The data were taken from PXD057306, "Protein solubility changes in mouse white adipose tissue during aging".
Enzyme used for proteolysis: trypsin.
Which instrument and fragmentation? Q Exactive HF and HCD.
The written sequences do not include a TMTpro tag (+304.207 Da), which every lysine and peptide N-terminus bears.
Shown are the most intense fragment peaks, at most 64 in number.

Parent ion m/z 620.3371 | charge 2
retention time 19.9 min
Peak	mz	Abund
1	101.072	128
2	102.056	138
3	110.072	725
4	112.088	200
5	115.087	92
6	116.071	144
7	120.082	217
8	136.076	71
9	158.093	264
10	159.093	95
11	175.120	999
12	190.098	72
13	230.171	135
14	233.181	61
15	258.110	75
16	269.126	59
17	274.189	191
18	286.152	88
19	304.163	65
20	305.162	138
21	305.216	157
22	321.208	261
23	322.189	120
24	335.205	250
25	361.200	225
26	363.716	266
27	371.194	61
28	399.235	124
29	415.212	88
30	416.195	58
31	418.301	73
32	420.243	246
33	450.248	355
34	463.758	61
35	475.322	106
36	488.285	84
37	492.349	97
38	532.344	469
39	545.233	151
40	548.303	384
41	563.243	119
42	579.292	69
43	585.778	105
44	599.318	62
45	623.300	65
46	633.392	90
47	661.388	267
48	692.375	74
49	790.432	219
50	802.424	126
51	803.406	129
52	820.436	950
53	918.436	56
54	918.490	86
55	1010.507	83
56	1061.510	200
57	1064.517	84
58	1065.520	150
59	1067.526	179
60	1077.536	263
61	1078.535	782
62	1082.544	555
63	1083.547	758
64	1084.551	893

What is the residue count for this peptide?
It has 7 residues.

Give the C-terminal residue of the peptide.
R, that is, arginine.

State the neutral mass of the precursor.
Mass (neutral) 1238.660 Da, computed as (m/z − 1.00728) × 2.

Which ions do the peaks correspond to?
{"imm(Q)": 101.072, "imm(E)": 102.056, "imm(R-NH3)": 112.088, "imm(F)": 120.082, "y1-NH3+": 158.093, "y1+": 175.120, "y2-NH3+": 305.162, "intact tag": 305.216, "y2+": 322.189, "internal QLE": 371.194, "b1+": 420.243, "y3+": 450.248, "b2+": 548.303, "y4+": 579.292, "a3+": 633.392, "b3+": 661.388, "y5+": 692.375, "b4+": 790.432, "y6-H2O+": 802.424, "y6-NH3+": 803.406, "y6+": 820.436, "b5+": 918.490}

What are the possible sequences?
{"DQLEQFR": "probable, 90%"}

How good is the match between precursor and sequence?
The m/z calculates to 620.3363, so the error is +1.3 ppm.

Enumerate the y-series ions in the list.
y1, y2, y3, y4, y5 and y6.

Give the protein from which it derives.
Carbonic anhydrase 5B, mitochondrial (Ca5b, Q9QZA0), residues 257 to 263.

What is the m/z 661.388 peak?
m/z 661.388: b3+, the first 3 residues (DQL), charge 1+.